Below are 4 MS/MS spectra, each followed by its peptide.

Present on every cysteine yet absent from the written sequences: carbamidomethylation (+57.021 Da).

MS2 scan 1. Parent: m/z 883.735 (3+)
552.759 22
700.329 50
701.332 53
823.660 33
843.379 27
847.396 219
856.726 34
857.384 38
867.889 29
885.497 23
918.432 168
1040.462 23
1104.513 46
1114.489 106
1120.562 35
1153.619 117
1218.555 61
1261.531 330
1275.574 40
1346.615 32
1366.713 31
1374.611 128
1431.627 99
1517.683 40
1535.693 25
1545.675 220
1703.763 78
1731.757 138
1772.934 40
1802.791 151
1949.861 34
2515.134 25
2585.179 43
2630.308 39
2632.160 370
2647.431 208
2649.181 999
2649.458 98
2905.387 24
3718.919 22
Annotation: 2649.18: p+, 1261.53: b10+, 1545.68: b13+, 847.40: y7+, 918.43: y8+, 1802.79: b15+, 1731.76: b14+, 1374.61: b11+, 1114.49: b9+, 1431.63: b12+, 1703.76: a14+, 1218.56: y10+, 700.33: y6+, 1104.51: y9+, 1517.68: y13-H2O+, 1275.57: y11+, 1949.86: b16+, 1346.62: a11+, 1535.69: y13+, 552.76: y9++
Best match: DLSHHTFFEM(ox)LGNWAFGGEYFK
Confidence: highly likely
Modified residues: oxidation on M10
Theoretical neutral mass: 2648.1794 Da
Bond coverage: 8 of 21
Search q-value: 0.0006

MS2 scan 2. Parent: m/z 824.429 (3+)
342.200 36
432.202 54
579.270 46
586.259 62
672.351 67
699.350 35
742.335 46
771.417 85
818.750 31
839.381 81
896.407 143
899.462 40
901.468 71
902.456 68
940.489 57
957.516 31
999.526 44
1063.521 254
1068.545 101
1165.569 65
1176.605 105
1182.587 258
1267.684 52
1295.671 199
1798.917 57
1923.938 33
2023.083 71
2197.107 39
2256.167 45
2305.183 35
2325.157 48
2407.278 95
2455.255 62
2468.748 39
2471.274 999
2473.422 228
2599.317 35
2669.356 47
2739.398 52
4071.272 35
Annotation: 2471.27: p+, 1182.59: b10+, 1063.52: y8+, 1295.67: b11+, 1176.61: y9+, 1068.55: b9+, 771.42: y6+, 2023.08: y16+, 672.35: y5+, 1165.57: b10-NH3+, 586.26: b5+, 940.49: b8+, 1267.68: a11+, 2325.16: b19+, 999.53: y8-CH4SO+, 2197.11: b18+, 699.35: b6+, 818.75: p-NH3+++
Best match: VDAYHLQLQNLLYEVM(ox)HLQK
Confidence: almost certain
Modified residues: oxidation on M16
Theoretical neutral mass: 2470.2679 Da
Bond coverage: 12 of 19
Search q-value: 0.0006

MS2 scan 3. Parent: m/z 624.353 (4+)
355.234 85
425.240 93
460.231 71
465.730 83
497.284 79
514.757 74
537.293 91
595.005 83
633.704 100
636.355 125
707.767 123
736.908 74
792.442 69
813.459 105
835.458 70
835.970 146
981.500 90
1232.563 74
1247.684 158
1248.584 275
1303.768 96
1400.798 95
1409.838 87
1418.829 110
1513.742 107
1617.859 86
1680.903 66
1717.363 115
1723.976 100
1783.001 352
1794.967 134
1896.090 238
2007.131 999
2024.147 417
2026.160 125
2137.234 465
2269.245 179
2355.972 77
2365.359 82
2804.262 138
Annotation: 2007.13: y19-NH3+, 2137.23: y20+, 2024.15: y19+, 1783.00: y17+, 1896.09: y18+, 1418.83: y14+, 1400.80: y14-H2O+, 355.23: internal-LIQ, 595.01: y17+++, 2365.36: y22+, 497.28: y5+, 835.46: y16++
Best match: EDLIQIINHNLRPGLSLAGVGHK
Confidence: highly likely
Modified residues: none
Theoretical neutral mass: 2493.3816 Da
Bond coverage: 8 of 22
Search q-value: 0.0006

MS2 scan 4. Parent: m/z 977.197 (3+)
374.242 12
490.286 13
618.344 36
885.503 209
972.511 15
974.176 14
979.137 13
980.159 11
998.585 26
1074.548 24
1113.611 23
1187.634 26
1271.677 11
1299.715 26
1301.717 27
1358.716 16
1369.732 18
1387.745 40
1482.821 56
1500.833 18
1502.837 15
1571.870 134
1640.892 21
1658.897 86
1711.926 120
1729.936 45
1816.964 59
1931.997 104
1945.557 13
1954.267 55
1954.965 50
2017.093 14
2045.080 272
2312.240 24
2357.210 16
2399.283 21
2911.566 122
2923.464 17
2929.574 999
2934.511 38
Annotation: 2929.57: p+, 2045.08: b19+, 885.50: y8+, 1571.87: b14+, 1711.93: b16-H2O+, 1932.00: b18+, 1658.90: b15+, 1816.96: b17+, 1482.82: b13-H2O+, 1729.94: b16+, 1387.75: b12+, 618.34: y5+, 1187.63: b10+, 998.59: y9+, 2312.24: b22+, 1074.55: b9+, 1113.61: y10+, 1640.89: b15-H2O+, 1369.73: b12-H2O+, 1500.83: b13+, 1358.72: y13+, 2017.09: a19+, 490.29: y4+, 1271.68: y12+
Best match: THICQALLHLLSLASASDLPGIQETLK
Confidence: highly likely
Modified residues: only the fixed ones
Theoretical neutral mass: 2928.5743 Da
Bond coverage: 12 of 26
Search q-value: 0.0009

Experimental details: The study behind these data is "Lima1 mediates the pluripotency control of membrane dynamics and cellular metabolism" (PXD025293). Organism: Mus musculus. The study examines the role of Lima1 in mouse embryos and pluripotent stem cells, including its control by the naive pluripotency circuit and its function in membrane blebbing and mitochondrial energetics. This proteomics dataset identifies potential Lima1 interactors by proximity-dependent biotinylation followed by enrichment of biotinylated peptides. Proximity-biotinylated lysates (1 mg) digested with LysC/trypsin; biotinylated peptides enriched with anti-biotin antibody beads; C18 Stage tips; nanoElute C18 90 min gradient; timsTOF Pro positive mode PASEF. Protein digestion was performed with trypsin. Instrument of acquisition: timsTOF Pro. Note that fragments of known charge are reported as if singly charged.